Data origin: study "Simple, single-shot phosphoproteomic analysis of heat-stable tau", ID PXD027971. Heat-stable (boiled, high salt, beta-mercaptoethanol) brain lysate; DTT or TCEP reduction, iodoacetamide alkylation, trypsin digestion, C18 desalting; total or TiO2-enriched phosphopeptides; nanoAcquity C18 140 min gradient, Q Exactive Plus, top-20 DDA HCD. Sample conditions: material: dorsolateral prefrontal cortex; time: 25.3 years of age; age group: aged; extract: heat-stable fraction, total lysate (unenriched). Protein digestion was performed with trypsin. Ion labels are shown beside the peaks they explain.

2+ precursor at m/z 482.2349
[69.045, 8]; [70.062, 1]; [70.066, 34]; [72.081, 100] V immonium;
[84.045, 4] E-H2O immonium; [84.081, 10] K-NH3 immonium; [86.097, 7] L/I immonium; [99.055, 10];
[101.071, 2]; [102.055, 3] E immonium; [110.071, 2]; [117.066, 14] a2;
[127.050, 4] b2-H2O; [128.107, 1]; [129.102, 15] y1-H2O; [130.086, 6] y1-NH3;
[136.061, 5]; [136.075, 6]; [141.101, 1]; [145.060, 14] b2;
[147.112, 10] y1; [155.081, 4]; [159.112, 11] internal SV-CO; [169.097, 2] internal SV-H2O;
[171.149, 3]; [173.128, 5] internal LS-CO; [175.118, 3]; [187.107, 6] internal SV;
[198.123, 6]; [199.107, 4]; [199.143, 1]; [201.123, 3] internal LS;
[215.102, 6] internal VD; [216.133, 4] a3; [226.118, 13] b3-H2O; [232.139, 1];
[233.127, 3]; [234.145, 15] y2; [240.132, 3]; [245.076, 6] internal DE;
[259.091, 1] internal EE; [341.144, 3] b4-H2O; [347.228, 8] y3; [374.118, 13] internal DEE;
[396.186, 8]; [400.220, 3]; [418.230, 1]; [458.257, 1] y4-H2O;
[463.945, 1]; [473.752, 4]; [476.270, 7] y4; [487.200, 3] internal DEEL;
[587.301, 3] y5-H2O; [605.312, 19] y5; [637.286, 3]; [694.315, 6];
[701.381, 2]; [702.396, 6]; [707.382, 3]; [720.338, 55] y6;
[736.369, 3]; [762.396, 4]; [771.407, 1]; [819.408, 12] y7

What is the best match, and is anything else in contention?
- GSVDEELSK (almost certain)

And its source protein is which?
Protein phosphatase 1 regulatory inhibitor subunit 2 (PPP1R2, F6T1H7, Macaca mulatta), residues 34 to 42.

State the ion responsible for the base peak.
That's V immonium at m/z 72.081, in other words the immonium ion of valine.

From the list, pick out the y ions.
y1, y2, y3, y4, y5, y6 and y7.